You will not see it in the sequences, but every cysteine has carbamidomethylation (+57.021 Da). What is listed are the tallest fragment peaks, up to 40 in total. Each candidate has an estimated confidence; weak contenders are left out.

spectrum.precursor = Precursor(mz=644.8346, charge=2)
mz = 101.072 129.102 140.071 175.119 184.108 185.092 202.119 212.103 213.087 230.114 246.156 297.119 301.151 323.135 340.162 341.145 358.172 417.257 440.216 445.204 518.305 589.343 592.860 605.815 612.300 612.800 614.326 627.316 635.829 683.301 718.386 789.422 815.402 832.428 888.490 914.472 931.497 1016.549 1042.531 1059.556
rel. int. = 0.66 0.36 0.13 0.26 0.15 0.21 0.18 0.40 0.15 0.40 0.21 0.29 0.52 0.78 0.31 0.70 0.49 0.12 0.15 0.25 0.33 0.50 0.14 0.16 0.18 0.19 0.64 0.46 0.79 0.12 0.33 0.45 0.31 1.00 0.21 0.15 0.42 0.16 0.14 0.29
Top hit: QTQVNEATK[Carbamyl]AR
Probability correct: 0.90
Molecular formula: C51H89N19O20
Calculated monoisotopic mass: 1287.6531 Da
Share of listed intensity explained: 61%
Cleavages seen: 9 of 10
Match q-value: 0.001
Neutral mass: 1287.655 Da
Order not shown by the fragments: Q1-T2
Peak identities:
ion	m/z
a_1	101.072
y_1	175.119
a_2	202.119
b_2-H2O	212.103
b_2-NH3	213.087
b_2	230.114
y_2	246.156
b_3-H2O	340.162
b_3-NH3	341.145
b_3	358.172
y_3	417.257
b_4-NH3	440.216
y_4	518.305
y_5	589.343
prec-H2O 2+	635.829
b_6-NH3	683.301
y_6	718.386
y_7-NH3	815.402
y_7	832.428
y_8-NH3	914.472
y_8	931.497
y_9-NH3	1042.531
y_9	1059.556

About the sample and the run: Source organism: Homo sapiens. Recorded for this sample: treatment: bait: biotinylated LINC00955 RNA probe. Proteolysis was carried out with trypsin. Spectra were acquired by HCD fragmentation; the instrument was Q Exactive HF.